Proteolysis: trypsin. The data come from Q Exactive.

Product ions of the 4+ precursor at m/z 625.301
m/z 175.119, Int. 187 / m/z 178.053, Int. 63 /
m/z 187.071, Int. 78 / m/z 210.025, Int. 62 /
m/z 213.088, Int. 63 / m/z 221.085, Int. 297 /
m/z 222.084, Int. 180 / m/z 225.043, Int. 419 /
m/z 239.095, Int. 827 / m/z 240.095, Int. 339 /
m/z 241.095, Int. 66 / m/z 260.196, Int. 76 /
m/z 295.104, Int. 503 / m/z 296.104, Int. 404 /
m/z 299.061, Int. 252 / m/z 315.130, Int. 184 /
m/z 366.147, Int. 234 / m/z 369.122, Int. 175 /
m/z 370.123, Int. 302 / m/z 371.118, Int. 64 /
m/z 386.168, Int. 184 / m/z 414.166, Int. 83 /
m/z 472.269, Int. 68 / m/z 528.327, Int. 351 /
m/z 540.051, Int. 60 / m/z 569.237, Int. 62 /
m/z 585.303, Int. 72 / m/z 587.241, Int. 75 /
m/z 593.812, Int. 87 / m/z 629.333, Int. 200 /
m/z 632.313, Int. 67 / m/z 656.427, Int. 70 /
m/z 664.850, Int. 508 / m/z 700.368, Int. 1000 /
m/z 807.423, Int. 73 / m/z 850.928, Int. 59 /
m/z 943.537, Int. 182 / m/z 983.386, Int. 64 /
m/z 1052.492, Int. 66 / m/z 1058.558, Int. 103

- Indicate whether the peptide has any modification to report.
  No modifications to list.

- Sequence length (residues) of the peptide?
  Its length is 25 residues.

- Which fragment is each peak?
  y1 +R = 175.12, y5 = 528.33, y9 = 943.54, y9(2+) = 472.27, y10 +D = 1058.56, y11(2+) +Q = 593.81, y12(2+) +A = 629.33, y13(2+) +A = 664.85, y14(2+) +A = 700.37, b2 +DA = 187.07, b3 +Q = 315.13, b4 +A = 386.17, b6 +SN = 587.24, y11-NH3(2+) = 585.30, b6-H2O = 569.24, int. PD = 213.09

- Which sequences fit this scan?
  1. DAQASNPDSNVAAAQDGTEKPAGKR (confident, 99%)

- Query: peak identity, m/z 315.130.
  Ion b3 is the peak at m/z 315.130: the first 3 residues (DAQ), charge 1+.

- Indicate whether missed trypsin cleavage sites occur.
  n = 1; after K24.

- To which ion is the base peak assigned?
  m/z 700.368: y14(2+), the last 14 residues (AAAQDGTEKPAGKR), charge 2+.

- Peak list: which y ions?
  y1, y5, y9, y10, y11, y12, y13 and y14.